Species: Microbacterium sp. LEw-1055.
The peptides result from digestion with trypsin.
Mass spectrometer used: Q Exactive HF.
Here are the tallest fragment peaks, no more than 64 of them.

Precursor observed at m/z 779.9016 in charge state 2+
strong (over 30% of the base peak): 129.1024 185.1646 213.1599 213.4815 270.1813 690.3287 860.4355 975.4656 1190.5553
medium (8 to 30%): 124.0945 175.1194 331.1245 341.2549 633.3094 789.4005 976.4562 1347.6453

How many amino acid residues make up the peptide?
The peptide is 15 residues long.

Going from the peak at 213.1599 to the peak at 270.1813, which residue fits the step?
Between the peaks lies a gap of 57.0214, matching glycine (G), for which the residue mass is 57.0215.

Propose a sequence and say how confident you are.
LVGVSQDAVGHSAYR
Certainty: 99%

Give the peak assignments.
y1	175.12
a2	185.16
b2	213.16
b3	270.18
SQD internal	331.12
y5	633.31
y6	690.33
y7	789.40
y8	860.44
y9	975.47
y11	1190.56

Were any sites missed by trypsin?
It has none.

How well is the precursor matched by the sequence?
Expected m/z 779.9023; deviation -0.8 ppm.

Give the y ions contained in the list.
y1, y5, y6, y7, y8, y9 and y11.

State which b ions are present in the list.
b2 and b3.